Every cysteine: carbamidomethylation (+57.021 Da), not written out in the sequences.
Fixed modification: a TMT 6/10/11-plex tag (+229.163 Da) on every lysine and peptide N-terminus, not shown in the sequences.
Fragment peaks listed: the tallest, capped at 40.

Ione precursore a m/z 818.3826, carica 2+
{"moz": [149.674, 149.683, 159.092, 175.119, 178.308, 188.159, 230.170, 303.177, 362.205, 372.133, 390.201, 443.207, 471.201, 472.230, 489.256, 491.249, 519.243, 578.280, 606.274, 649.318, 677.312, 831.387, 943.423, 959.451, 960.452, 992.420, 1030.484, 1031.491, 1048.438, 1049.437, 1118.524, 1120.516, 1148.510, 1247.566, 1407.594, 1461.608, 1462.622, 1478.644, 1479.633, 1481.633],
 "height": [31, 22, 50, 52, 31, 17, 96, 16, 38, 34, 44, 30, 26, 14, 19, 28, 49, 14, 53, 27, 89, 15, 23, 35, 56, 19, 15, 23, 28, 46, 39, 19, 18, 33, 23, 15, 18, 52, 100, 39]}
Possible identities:
1) CESAPGCGVWQR (99%)
Mods: only the fixed ones
Error: +0.6 ppm
Backbone bonds with an ion: 9 of 11
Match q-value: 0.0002
Peak annotations:
- 159.092: imm W
- 175.119: y1
- 230.170: cleaved tag
- 303.177: y2
- 362.205: a1
- 372.133: int(PGCG)
- 390.201: b1
- 471.201: int(PGCGV)
- 472.230: y3-NH3
- 489.256: y3
- 491.249: a2
- 519.243: b2
- 578.280: a3
- 606.274: b3
- 649.318: a4
- 677.312: b4
- 831.387: b6
- 959.451: y8
- 1030.484: y9
- 1048.438: b8

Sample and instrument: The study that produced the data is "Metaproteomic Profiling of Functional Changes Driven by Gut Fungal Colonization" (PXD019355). Source organism: Mus musculus. Jejunal tissue lysed by bead-beating, trypsin digested, TMT 6-plex labelled, C18 nanoLC 120 min gradient, Orbitrap Fusion Lumos with MS2 and MS3 (SPS) acquisition. Digestion protease: trypsin. MS/MS on Orbitrap Fusion Lumos, fragmentation by HCD.